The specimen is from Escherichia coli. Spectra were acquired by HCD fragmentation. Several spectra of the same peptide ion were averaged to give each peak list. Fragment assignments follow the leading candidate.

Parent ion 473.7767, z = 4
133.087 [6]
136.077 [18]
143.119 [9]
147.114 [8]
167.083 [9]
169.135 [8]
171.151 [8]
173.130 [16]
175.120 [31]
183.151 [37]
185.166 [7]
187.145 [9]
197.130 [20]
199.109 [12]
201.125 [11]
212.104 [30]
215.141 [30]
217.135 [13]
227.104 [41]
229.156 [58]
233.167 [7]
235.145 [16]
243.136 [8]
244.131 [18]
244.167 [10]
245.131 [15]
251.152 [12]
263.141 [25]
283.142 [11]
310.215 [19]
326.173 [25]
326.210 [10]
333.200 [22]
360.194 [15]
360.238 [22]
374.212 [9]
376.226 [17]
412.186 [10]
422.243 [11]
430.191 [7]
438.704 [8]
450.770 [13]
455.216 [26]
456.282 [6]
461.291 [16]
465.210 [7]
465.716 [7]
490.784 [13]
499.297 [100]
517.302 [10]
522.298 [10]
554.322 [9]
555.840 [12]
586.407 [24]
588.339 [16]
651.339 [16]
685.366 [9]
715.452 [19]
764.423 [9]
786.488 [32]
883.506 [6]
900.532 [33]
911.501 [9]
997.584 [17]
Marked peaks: 175.120: y(1); 360.238: y(3); 586.407: y(5); 715.452: y(6); 786.488: y(7); 900.532: y(8); 450.770: y(8)^2; 997.584: y(9); 499.297: y(9)^2; 333.200: y(9)^3; 555.840: y(10)^2; 522.298: y(14)^3; 215.141: b(2); 554.322: b(5); 883.506: y(8)-NH3; 490.784: y(9)-NH3^2; 197.130: b(2)-H2O; 310.215: b(3)-H2O; 764.423: b(7)-H2O; 187.145: a(2); 199.109: PE-CO internal; 212.104: PN internal; 227.104: PE internal; 243.136: EL internal; 283.142: PNA internal; 326.173: PEV internal; 412.186: PNAE internal; 455.216: PEVE internal
Possible identities: {"LTIPEVELPNAELLGKR": 0.99}
Modifications: none; Monoisotopic mass: 1891.0779 Da; Taxon: Escherichia coli; Order not fixed by the main ion series: L1-T2, P4-E5, V6-E7, G15-K16